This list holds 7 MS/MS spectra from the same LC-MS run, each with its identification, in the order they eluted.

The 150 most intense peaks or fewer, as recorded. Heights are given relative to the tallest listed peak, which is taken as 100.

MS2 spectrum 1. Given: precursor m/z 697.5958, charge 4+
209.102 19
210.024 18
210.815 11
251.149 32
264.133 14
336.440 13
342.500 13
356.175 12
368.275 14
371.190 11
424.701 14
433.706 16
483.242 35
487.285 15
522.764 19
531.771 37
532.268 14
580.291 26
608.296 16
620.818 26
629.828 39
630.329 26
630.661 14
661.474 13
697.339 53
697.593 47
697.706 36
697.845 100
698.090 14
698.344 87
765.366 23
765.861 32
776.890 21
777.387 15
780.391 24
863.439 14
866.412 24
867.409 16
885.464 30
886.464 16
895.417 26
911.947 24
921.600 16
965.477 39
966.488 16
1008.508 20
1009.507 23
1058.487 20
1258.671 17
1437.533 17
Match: LHTAGRDDVPPVPTTATYDTEQM(ox)KK, probable, 90%
Monoisotopic mass: 2786.3545 Da
Precursor mass error: -0.1 ppm
Marked peaks:
| m/z | ion |
|---|---|
| 251.149 | b2+ |
| 371.190 | int PTTA |
| 424.701 | b8-H2O++ |
| 433.706 | b8++ |
| 483.242 | b9++ |
| 522.764 | b10-H2O++ |
| 531.771 | b10++ |
| 532.268 | b10++ iso1 |
| 580.291 | b11++ |
| 608.296 | y16+++ |
| 620.818 | b12-H2O++ |
| 629.828 | b12++ |
| 630.329 | b12++ iso1 |
| 697.593 | p++++ |
| 697.845 | p++++ iso1 |
| 698.090 | p++++ iso2 |
| 765.366 | y13++ |
| 765.861 | y13++ iso1 |
| 780.391 | y6+ |
| 866.412 | b8+ |
| 867.409 | b8+ iso1 |
| 895.417 | y7+ |
| 911.947 | y16++ |
| 965.477 | b9+ |
| 966.488 | b9+ iso1 |
| 1058.487 | y8+ |
| 1258.671 | b12+ |

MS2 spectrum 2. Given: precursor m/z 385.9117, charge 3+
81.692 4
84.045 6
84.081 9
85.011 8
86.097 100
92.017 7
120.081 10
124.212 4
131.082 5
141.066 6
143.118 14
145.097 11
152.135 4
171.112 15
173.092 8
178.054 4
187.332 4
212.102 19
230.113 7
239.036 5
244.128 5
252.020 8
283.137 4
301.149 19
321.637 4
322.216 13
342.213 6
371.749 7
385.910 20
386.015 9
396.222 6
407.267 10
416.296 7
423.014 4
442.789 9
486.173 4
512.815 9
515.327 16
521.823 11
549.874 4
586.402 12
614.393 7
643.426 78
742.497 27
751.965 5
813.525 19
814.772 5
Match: LGTAAVGGLLRK, confident, 99%
Monoisotopic mass: 1154.7135 Da
Precursor mass error: -0.2 ppm
Marked peaks:
| m/z | ion |
|---|---|
| 84.081 | Imm-K-NH3 |
| 86.097 | Imm-L/I |
| 143.118 | a2+ |
| 145.097 | int TA-CO |
| 171.112 | b2+ |
| 173.092 | int TA |
| 212.102 | int GTA-H2O |
| 230.113 | int GTA |
| 244.128 | int TAA |
| 301.149 | int GTAA |
| 322.216 | y6++ |
| 371.749 | y7++ |
| 385.910 | p+++ |
| 396.222 | b5-H2O+ |
| 407.267 | y8++ |
| 416.296 | y3+ |
| 442.789 | y9++ |
| 512.815 | y11-H2O++ |
| 521.823 | y11++ |
| 586.402 | y5+ |
| 643.426 | y6+ |
| 742.497 | y7+ |
| 813.525 | y8+ |

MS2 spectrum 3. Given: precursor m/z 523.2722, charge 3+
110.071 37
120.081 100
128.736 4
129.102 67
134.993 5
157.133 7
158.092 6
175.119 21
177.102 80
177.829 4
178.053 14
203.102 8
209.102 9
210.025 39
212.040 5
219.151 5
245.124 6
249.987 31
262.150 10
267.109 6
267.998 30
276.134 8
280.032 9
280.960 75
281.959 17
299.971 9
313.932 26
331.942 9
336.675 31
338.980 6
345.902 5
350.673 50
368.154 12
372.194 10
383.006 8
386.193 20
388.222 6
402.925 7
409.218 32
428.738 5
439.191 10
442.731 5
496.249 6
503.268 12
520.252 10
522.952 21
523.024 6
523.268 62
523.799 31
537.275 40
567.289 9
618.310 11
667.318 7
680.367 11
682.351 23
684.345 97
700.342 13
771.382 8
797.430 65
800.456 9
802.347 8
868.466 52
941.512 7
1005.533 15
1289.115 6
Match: GFKTEHALFQFSR, confident, 99%
Monoisotopic mass: 1566.7943 Da
Precursor mass error: +0.3 ppm
Marked peaks:
| m/z | ion |
|---|---|
| 110.071 | Imm-H |
| 120.081 | Imm-F |
| 158.092 | y1-NH3+ |
| 175.119 | y1+ |
| 177.102 | a2+ |
| 209.102 | int HA |
| 245.124 | y2-NH3+ |
| 262.150 | y2+ |
| 267.109 | int EH |
| 276.134 | int FQ |
| 350.673 | b6++ |
| 368.154 | int TEH |
| 386.193 | b7++ |
| 409.218 | y3+ |
| 439.191 | int TEHA |
| 442.731 | b8++ |
| 496.249 | int KTEH |
| 503.268 | y8++ |
| 520.252 | y4-NH3+ |
| 523.268 | p+++ |
| 537.275 | y4+ |
| 618.310 | y10++ |
| 667.318 | y5-NH3+ |
| 682.351 | y11++ |
| 684.345 | y5+ |
| 700.342 | b6+ |
| 771.382 | b7+ |
| 797.430 | y6+ |
| 868.466 | y7+ |
| 1005.533 | y8+ |

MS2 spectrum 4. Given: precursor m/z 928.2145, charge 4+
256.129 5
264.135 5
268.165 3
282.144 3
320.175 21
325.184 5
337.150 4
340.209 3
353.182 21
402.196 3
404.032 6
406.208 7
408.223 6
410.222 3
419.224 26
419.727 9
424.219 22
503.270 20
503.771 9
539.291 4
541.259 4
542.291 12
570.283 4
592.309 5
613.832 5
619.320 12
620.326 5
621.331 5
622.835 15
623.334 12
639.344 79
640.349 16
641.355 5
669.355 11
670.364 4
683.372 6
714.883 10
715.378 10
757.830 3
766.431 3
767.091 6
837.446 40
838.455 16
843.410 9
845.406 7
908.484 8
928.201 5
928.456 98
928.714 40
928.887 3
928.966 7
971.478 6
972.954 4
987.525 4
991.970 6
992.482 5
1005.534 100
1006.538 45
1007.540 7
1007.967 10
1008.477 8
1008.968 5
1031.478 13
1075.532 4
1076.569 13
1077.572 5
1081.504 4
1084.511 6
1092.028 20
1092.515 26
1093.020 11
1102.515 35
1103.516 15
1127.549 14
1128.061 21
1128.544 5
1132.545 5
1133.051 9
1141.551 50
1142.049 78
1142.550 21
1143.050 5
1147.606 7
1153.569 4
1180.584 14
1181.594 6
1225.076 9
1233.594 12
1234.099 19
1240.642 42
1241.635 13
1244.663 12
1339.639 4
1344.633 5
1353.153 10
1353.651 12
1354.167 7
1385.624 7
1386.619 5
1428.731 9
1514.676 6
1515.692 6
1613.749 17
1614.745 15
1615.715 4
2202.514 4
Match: LADYRPEGEAPGEEVKSDAPAVPSPAAPAPTPPPSGGK, probable, 90%
Monoisotopic mass: 3708.8271 Da
Precursor mass error: +0.5 ppm
Marked peaks:
| m/z | ion |
|---|---|
| 256.129 | int SPA |
| 268.165 | int PAV |
| 282.144 | b3-H2O+ |
| 320.175 | y7++ |
| 353.182 | int PSPA |
| 402.196 | int KSDA |
| 408.223 | int PAAPA |
| 410.222 | y9-H2O++ |
| 419.224 | y9++ |
| 419.727 | y9++ iso1 |
| 424.219 | int PSPAA |
| 503.270 | y11++ |
| 503.771 | y11++ iso1 |
| 542.291 | y6+ |
| 613.832 | y14-H2O++ |
| 619.320 | b5+ |
| 620.326 | b5+ iso1 |
| 622.835 | y14++ |
| 623.334 | y14++ iso1 |
| 639.344 | y7+ |
| 640.349 | y7+ iso1 |
| 641.355 | y7+ iso2 |
| 714.883 | y16++ |
| 715.378 | y16++ iso1 |
| 757.830 | b14++ |
| 837.446 | y9+ |
| 838.455 | y9+ iso1 |
| 845.406 | b7+ |
| 908.484 | y10+ |
| 987.525 | y11-H2O+ |
| 1005.534 | y11+ |
| 1006.538 | y11+ iso1 |
| 1007.540 | y11+ iso2 |
| 1007.967 | b19++ |
| 1008.477 | b19++ iso1 |
| 1031.478 | b9+ |
| 1076.569 | y12+ |
| 1077.572 | y12+ iso1 |
| 1084.511 | b10-H2O+ |
| 1092.028 | b21++ |
| 1102.515 | b10+ |
| 1103.516 | b10+ iso1 |
| 1132.545 | b22-H2O++ |
| 1133.051 | b22-NH3++ |
| 1141.551 | b22++ |
| 1142.049 | b22++ iso1 |
| 1142.550 | b22++ iso2 |
| 1143.050 | b22++ iso3 |
| 1147.606 | y13+ |
| 1225.076 | b24-NH3++ |
| 1233.594 | b24++ |
| 1234.099 | b24++ iso1 |
| 1244.663 | y14+ |
| 1344.633 | b27-NH3++ |
| 1353.153 | b27++ |
| 1353.651 | b27++ iso1 |
| 1385.624 | b13+ |
| 1386.619 | b13+ iso1 |
| 1428.731 | y16+ |
| 1514.676 | b14+ |
| 1515.692 | b14+ iso1 |
| 1613.749 | b15+ |
| 1614.745 | b15+ iso1 |

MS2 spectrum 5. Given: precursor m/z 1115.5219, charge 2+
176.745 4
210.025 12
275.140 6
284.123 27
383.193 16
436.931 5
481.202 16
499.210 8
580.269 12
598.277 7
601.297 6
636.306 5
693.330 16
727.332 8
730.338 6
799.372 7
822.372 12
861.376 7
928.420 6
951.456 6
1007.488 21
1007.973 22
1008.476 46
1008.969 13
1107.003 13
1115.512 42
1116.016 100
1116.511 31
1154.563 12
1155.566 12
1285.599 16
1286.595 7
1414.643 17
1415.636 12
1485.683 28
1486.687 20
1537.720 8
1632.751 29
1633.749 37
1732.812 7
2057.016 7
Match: GGTPGEVFAEMFGKEGGC(cam)SKGK, confident, 99%
Monoisotopic mass: 2229.0194 Da
Precursor mass error: +4.4 ppm
Marked peaks:
| m/z | ion |
|---|---|
| 284.123 | int PGE |
| 383.193 | int PGEV |
| 481.202 | b6-H2O+ |
| 499.210 | b6+ |
| 580.269 | b7-H2O+ |
| 598.277 | b7+ |
| 601.297 | int PGEVFA |
| 636.306 | y6+ |
| 693.330 | y7+ |
| 727.332 | b8-H2O+ |
| 822.372 | y8+ |
| 1007.488 | y10+ |
| 1007.973 | y19++ |
| 1008.476 | y19++ iso1 |
| 1008.969 | y19++ iso2 |
| 1107.003 | p-NH3++ |
| 1115.512 | p++ |
| 1116.016 | p++ iso1 |
| 1116.511 | p++ iso2 |
| 1154.563 | y11+ |
| 1155.566 | y11+ iso1 |
| 1285.599 | y12+ |
| 1286.595 | y12+ iso1 |
| 1414.643 | y13+ |
| 1415.636 | y13+ iso1 |
| 1485.683 | y14+ |
| 1486.687 | y14+ iso1 |
| 1537.720 | b15+ |
| 1632.751 | y15+ |
| 1633.749 | b17-H2O+ |

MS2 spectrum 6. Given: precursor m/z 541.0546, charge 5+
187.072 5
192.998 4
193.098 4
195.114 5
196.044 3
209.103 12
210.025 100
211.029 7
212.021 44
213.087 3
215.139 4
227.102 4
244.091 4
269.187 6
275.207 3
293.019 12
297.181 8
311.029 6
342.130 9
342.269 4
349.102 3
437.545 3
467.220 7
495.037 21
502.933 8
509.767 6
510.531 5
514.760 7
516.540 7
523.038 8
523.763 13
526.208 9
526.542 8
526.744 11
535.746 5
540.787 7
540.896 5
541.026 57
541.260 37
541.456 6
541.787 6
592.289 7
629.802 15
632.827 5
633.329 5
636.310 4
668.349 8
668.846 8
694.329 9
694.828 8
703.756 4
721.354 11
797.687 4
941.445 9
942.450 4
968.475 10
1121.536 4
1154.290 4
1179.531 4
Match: HAYGNRFSIPDEMLEGYGEEMKK, probable, 90%
Monoisotopic mass: 2700.2312 Da
Precursor mass error: +2.0 ppm
Marked peaks:
| m/z | ion |
|---|---|
| 195.114 | y3-NH3++ |
| 209.103 | b2+ |
| 275.207 | y2+ |
| 342.130 | int PDE |
| 467.220 | b8++ |
| 514.760 | b9-H2O++ |
| 523.763 | b9++ |
| 526.208 | b5-NH3+ |
| 526.744 | y9-H2O++ |
| 535.746 | y9++ |
| 592.289 | y10++ |
| 629.802 | b11++ |
| 694.329 | b12++ |
| 694.828 | b12++ iso1 |
| 721.354 | y6+ |
| 941.445 | y8+ |
| 942.450 | y8+ iso1 |

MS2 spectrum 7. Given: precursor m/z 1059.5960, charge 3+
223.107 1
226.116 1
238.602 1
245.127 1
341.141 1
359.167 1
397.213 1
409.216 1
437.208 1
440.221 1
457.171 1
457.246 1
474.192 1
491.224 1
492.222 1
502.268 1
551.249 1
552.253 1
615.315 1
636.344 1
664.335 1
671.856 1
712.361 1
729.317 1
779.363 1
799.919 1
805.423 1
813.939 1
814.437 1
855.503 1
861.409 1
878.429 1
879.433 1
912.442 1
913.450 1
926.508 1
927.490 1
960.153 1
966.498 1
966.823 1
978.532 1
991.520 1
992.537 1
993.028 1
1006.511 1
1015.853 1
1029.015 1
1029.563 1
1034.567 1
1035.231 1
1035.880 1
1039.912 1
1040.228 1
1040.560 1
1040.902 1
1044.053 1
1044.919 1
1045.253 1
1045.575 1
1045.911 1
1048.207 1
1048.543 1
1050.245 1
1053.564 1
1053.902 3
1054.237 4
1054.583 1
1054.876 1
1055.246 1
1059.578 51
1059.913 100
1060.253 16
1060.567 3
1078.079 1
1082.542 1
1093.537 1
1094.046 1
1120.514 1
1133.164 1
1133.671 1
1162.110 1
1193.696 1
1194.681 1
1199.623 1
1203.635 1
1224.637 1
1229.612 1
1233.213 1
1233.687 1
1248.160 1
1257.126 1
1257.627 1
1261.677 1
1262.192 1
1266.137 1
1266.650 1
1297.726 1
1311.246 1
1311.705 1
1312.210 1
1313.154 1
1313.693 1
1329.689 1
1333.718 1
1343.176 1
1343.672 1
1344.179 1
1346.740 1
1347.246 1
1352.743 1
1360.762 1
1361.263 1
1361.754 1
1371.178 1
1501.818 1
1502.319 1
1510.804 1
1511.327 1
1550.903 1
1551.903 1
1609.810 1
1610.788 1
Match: RLNQAEAEGIFLAGRPFIPLQTVVVPQGR, probable, 90%
Monoisotopic mass: 3175.7618 Da
Precursor mass error: +1.4 ppm
Marked peaks:
| m/z | ion |
|---|---|
| 226.116 | int PQ |
| 245.127 | int PF |
| 440.221 | y4-NH3+ |
| 457.246 | y4+ |
| 615.315 | b11++ |
| 671.856 | b12++ |
| 712.361 | b6+ |
| 805.423 | b15-NH3++ |
| 813.939 | b15++ |
| 814.437 | b15++ iso1 |
| 855.503 | y8+ |
| 912.442 | b8+ |
| 913.450 | b8+ iso1 |
| 927.490 | b17-NH3++ |
| 992.537 | b18++ |
| 1053.902 | p-NH3+++ |
| 1054.237 | p-NH3+++ iso1 |
| 1082.542 | b10+ |
| 1133.164 | y21++ |
| 1133.671 | y21++ iso1 |
| 1193.696 | y11+ |
| 1203.635 | b22-NH3++ |
| 1229.612 | b11+ |
| 1233.213 | y23++ |
| 1261.677 | b23++ |
| 1297.726 | y24++ |
| 1311.246 | b24++ |
| 1360.762 | b25++ |
| 1361.263 | b25++ iso1 |
| 1361.754 | b25++ iso2 |
| 1501.818 | b28++ |
| 1502.319 | b28++ iso1 |
| 1510.804 | y28++ |
| 1550.903 | y14+ |
| 1551.903 | y14+ iso1 |
| 1609.810 | b15-NH3+ |

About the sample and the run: The study's record names Leishmania tarentolae and Trypanosoma cruzi cruzi. Cryo-EM study of mitoribosomes purified from the kinetoplastid parasites Leishmania tarentolae and Trypanosoma cruzi. Proteomics of the purified mitoribosome samples identifies their protein composition. The two species are analysed separately, without a treatment comparison. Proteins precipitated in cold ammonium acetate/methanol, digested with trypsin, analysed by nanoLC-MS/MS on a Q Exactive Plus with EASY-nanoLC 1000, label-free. Peptides were generated by digestion with trypsin.